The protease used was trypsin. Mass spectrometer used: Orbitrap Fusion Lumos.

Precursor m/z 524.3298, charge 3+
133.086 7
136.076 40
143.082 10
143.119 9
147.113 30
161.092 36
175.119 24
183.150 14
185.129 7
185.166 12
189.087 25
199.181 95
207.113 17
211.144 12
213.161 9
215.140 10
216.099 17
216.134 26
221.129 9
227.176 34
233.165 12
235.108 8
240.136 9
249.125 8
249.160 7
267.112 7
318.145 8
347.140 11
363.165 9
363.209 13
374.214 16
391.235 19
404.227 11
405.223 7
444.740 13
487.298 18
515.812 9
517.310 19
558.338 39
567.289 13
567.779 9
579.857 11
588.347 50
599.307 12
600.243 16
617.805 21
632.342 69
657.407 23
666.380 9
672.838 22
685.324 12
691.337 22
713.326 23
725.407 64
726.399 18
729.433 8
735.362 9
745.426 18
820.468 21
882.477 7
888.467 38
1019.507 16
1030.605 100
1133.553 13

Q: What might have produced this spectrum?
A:
1) ILVSKPLYVALAQR, firm

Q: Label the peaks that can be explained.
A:
  175.12 y1
  374.21 y3
  487.30 y4
  558.34 y5
  657.41 y6
  820.47 y7
  1030.61 y9
  515.81 y9++
  579.86 y10++
  227.18 b2
  199.18 a2
  136.08 immonium Y